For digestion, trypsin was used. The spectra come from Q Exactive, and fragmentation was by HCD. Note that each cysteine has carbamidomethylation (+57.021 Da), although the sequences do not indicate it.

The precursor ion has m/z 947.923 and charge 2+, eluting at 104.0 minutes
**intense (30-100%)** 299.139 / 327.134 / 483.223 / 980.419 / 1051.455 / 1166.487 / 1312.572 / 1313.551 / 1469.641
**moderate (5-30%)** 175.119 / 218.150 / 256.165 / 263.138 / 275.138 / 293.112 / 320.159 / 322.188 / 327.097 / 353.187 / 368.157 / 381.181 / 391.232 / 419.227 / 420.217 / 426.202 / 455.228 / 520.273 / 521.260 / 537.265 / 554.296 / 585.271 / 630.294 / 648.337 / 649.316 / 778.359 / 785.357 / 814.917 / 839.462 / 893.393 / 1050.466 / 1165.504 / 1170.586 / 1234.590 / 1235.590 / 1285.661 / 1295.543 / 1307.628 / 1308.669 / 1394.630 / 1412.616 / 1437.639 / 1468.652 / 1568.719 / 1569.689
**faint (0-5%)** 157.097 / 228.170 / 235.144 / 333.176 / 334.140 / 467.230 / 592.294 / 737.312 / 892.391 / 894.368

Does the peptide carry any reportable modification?
Yes, namely deamidation on N16.

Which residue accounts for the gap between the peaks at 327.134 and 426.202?
The spacing comes out at 99.068. That corresponds to valine (V), residue mass 99.068.

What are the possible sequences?
YYVGVFDASDEGATSN[Deamidated]AK, strong, 95%

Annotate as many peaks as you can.
157.097  VG internal
218.150  y2
235.144  YV-CO internal
256.165  VGV internal
263.138  YV internal
299.139  a2
320.159  YVG internal
327.134  b2
333.176  y3
334.140  FDA internal
419.227  YVGV internal
426.202  b3
455.228  a4
483.223  b4
521.260  y5
592.294  y6
649.316  y7
778.359  y8
893.393  y9
980.419  y10
1051.455  y11
1166.487  y12
1295.543  y13-H2O
1313.551  y13
1412.616  y14
1469.641  y15
1568.719  y16

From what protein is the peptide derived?
Porin (aq_1862, O67714), residues 187 to 204.

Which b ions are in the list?
b2, b3 and b4.

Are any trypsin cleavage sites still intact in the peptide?
None were missed.